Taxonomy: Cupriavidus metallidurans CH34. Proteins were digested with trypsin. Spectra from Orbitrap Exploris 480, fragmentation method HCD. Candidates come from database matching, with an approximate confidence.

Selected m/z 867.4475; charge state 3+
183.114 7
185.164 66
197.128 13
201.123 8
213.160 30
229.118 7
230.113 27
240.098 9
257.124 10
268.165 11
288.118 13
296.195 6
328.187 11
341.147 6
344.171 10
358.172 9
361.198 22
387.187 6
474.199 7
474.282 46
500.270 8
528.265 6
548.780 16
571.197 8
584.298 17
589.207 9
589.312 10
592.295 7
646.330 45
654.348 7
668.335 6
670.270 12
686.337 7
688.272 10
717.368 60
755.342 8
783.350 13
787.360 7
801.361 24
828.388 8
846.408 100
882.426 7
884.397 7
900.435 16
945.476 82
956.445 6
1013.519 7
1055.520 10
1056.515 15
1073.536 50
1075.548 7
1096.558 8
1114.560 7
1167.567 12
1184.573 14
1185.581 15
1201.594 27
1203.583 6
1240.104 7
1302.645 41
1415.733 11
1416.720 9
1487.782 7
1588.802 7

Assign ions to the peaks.
a2: 185.16
internal EV-CO: 201.12
b2: 213.16
internal EV: 229.12
internal TQ: 230.11
internal QQ: 257.12
internal N(+0.98)AT: 288.12
b3: 328.19
y2-NH3: 344.17
internal TQQ: 358.17
y2: 361.20
internal TGEV: 387.19
y3: 474.28
y9-H2O²⁺: 528.27
y4: 589.31
y10-H2O²⁺: 592.30
y5: 646.33
y6: 717.37
b8-H2O: 783.35
b8: 801.36
y7: 846.41
b9-H2O: 882.43
b9: 900.44
y8: 945.48
b10: 1013.52
y9-H2O: 1055.52
y9-NH3: 1056.52
y9: 1073.54
b11-H2O: 1096.56
b11: 1114.56
y10-NH3: 1184.57
y10-NH3 M+1: 1185.58
y10: 1201.59
y11: 1302.65
y12: 1415.73

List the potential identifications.
IVDN(+0.98)ATGEVLTALTQQVEAGDIWR (90%)